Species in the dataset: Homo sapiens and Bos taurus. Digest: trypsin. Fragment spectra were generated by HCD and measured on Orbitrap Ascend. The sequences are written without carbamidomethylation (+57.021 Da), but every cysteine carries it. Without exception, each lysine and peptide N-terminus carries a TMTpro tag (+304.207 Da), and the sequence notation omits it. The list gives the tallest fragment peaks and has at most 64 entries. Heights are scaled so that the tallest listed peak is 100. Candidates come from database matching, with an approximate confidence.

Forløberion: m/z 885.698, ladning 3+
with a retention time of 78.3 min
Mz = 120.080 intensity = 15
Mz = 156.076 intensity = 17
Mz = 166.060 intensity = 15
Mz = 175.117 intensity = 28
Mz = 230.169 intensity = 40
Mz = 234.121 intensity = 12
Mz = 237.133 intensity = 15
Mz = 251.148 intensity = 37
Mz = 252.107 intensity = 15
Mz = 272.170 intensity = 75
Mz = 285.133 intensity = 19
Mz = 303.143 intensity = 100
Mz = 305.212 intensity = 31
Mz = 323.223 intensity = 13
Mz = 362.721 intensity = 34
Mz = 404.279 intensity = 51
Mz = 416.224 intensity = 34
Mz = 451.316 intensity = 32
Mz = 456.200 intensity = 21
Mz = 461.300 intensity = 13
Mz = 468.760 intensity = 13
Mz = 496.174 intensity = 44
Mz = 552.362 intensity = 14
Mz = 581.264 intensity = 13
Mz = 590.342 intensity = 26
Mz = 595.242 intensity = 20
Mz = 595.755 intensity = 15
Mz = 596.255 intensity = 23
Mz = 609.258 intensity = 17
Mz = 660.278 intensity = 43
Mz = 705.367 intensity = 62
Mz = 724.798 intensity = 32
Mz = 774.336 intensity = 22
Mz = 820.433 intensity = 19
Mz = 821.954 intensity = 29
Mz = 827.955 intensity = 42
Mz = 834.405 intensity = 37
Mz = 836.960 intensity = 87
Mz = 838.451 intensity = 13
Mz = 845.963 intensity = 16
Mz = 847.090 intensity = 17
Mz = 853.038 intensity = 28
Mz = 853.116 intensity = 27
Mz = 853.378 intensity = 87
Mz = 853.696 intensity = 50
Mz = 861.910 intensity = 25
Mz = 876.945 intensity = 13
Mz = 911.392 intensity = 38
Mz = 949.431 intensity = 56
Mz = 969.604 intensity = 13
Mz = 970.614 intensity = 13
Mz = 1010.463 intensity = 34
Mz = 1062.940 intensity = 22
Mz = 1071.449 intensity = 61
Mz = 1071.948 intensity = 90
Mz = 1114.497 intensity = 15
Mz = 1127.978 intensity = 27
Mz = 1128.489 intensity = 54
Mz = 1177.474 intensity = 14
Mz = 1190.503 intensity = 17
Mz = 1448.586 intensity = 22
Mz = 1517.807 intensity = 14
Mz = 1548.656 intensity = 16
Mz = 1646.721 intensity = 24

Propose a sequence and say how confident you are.
VGEDEDGS(ph)DEEVVHNEDIHF
Confidence: 0.99

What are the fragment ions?
F immonium = 120.08, y2-H2O = 285.13, y2 = 303.14, tag ion = 305.21, b1 = 404.28, y3 = 416.22, y7(2+) = 456.20, b2 = 461.30, int. HNED = 496.17, b3 = 590.34, b4 = 705.37, y6 = 774.34, b5 = 834.41, precursor-H3PO4(3+) = 853.04, y7 = 911.39, b6 = 949.43, y8 = 1010.46, b17-H3PO4(2+) = 1071.45, b17-H3PO4(2+) iso1 = 1071.95, b9-H3PO4 = 1190.50, b11-H3PO4 = 1448.59, b13-H3PO4 = 1646.72